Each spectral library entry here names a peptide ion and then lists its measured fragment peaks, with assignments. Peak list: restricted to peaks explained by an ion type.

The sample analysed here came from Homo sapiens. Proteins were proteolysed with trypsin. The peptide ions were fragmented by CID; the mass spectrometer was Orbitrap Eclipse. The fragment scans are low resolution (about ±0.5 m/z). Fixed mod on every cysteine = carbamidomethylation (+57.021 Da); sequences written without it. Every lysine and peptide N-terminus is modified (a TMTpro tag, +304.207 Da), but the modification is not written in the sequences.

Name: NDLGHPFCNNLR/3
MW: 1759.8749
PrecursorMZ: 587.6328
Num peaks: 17
421.3 63 b(5)^2+
460.9 78 y(7)^2+
529.4 20 y(8)^2+
534.2 71 b(2)
535.2 12 b(2) 13C
543.4 20 b(7)^2+
557.9 10 y(9)^2+
614.5 65 y(10)^2+
647.3 13 b(3)
676.3 12 y(5)
704.3 64 b(4)
705.3 16 b(4) 13C
823.3 9 y(6)
841.4 35 b(5)
842.5 13 b(5) 13C
920.4 100 y(7)
921.3 53 y(7) 13C
Confidence: 99%